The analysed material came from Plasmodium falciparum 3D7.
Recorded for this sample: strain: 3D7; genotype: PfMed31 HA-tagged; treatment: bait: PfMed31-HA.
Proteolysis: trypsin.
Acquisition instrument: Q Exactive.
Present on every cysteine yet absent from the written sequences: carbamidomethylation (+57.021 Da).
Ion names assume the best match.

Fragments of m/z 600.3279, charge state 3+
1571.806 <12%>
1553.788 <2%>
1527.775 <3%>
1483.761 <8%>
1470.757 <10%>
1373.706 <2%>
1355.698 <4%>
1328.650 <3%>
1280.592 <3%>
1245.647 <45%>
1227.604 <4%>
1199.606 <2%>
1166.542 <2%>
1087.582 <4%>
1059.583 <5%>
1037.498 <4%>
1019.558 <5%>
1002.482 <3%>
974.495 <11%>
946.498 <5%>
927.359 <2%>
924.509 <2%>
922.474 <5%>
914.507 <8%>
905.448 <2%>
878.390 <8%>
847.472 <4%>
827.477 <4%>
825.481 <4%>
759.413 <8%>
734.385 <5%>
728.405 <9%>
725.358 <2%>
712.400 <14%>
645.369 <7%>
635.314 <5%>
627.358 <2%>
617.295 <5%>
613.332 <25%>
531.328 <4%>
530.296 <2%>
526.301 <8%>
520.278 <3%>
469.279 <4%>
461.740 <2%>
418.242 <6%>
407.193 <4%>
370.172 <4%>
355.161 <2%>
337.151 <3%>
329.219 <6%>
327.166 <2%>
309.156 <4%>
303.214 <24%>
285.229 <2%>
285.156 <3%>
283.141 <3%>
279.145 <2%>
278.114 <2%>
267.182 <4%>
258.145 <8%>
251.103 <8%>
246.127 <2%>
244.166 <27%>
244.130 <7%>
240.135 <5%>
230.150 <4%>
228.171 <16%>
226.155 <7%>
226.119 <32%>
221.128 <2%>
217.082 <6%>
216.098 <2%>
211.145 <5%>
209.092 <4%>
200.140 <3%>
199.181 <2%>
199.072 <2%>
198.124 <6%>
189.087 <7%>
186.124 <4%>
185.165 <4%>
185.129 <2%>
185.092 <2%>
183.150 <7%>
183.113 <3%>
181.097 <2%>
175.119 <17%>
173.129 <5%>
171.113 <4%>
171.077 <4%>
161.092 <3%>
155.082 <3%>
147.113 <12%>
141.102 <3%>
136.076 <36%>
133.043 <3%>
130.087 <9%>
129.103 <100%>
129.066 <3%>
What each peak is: 147.113 (y1 +K), 244.166 (y2 +P), 469.279 (y4 +PQ), 526.301 (y5 +G), 613.332 (y6 +S), 712.400 (y7 +V), 825.481 (y8 +I), 1245.647 (y12), 1373.706 (y13 +Q), 1470.757 (y14 +P), 1571.806 (y15 +T), 228.171 (b2 +VK), 329.219 (b3 +T), 974.495 (b9), 1087.582 (b10 +I), 129.103 (y1-H2O), 130.087 (y1-NH3), 226.155 (y2-H2O), 1355.698 (y13-H2O), 1553.788 (y15-H2O), 211.145 (b2-NH3), 946.498 (a9), 1059.583 (a10), 226.119 (internal VSG-H2O), 244.130 (internal VSG), 283.141 (internal GPQ), 309.156 (internal TPQ-H2O), 327.166 (internal TPQ), 370.172 (internal SGPQ)
Plausible peptides:
- VKTPQPETAIVSGPQPK with a sodium ion in place of a proton (+21.982 Da); the site is not settled - 90%
Precursor neutral mass: 1797.962 Da